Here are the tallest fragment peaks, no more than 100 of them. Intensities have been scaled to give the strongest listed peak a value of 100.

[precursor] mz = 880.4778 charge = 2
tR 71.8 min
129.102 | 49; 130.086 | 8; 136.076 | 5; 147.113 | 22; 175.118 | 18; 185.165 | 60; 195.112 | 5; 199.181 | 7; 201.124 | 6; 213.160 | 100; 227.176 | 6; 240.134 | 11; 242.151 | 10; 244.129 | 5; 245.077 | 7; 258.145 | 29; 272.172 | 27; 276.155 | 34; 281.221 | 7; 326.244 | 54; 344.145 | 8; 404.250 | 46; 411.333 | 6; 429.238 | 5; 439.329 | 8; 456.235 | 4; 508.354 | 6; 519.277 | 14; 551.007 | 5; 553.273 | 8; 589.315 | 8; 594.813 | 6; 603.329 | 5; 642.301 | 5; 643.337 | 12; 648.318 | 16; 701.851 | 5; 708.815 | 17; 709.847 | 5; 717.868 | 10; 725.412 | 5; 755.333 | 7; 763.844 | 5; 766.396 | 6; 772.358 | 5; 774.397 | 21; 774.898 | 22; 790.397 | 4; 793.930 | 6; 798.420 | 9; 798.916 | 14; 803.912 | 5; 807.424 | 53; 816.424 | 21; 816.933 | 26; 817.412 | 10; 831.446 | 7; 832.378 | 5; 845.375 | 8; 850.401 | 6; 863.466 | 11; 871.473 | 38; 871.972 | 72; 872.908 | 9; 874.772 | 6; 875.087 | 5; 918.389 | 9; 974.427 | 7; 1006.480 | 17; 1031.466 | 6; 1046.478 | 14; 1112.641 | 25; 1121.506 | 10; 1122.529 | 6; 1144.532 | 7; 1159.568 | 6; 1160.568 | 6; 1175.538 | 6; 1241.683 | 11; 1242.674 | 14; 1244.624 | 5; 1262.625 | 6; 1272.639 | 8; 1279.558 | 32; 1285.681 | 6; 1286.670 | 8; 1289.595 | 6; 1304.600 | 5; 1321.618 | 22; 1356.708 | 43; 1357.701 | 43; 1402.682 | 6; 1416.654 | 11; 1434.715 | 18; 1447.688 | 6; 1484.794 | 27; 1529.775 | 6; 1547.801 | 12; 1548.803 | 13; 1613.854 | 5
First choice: VIILSLDRSDEDKEK
Probability: 99%
PTMs: none
Monoisotopic mass: 1758.9363 Da
Precursor error: +2.7 ppm
Bond coverage: 10 of 14
Observed mass: 1758.941 Da
Assigned peaks:
- 213.160: b2
- 871.972: parent-NH3²⁺
- 185.165: a2
- 326.244: b3
- 807.424: b14²⁺
- 129.102: y1-H2O
- 404.250: y3
- 1357.701: b12 isotope
- 1356.708: b12
- 871.473: parent-H2O²⁺
- 276.155: y2
- 258.145: y2-H2O
- 1484.794: b13
- 1112.641: b10
- 774.898: y13²⁺ isotope
- 1321.618: y11
- 147.113: y1
- 774.397: y13²⁺
- 1434.715: y12
- 1006.480: y8
- 648.318: y5
- 519.277: y4
- 798.916: b14-NH3²⁺
- 1548.803: y13 isotope
- 1547.801: y13
- 1241.683: b11
- 717.868: y12²⁺
- 1121.506: y9
- 798.420: b14-H2O²⁺
- 130.086: y1-NH3
- 439.329: b4
- 245.077: int DE
- 199.181: int II-CO
- 1529.775: y13-H2O
- 508.354: b5-H2O
- 227.176: int II
- 201.124: int LS
- 411.333: a4
- 1613.854: b14
- 1304.600: y11-NH3
- 244.129: int DK
- 429.238: int LSLD
- 832.378: y7-H2O

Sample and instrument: Species in the dataset: Homo sapiens and Mus musculus. Peptides were generated by digestion with trypsin. MS instrument: Q Exactive.